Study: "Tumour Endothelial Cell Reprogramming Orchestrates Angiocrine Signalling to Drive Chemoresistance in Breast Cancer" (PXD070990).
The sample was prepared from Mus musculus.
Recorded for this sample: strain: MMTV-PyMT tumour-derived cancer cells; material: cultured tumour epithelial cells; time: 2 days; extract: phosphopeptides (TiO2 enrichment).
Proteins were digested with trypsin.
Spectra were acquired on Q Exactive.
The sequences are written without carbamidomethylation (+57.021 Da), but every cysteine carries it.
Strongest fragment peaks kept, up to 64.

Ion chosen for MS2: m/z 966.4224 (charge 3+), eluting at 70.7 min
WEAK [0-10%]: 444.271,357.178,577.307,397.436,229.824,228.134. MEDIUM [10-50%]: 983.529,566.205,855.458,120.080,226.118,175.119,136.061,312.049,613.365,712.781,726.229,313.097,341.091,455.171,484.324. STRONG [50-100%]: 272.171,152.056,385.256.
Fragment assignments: 175.119 -> y1 +R, 272.171 -> y2 +P, 385.256 -> y3 +L, 484.324 -> y4 +V, 613.365 -> y5 +E, 983.529 -> y8 +QNQ, 455.171 -> b5-H3PO4, 226.118 -> PQ internal, 228.134 -> NL internal, 357.178 -> ENL internal, 120.080 -> F immonium
First choice: CAS[Phospho]GPQCENVENLEFVQNQEVLPR [0.90]
Modifications: phosphorylation on S3; Theoretical neutral mass: 2896.2521 Da; Cleavages seen: 6 of 23; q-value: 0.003; Neutral mass: 2896.245 Da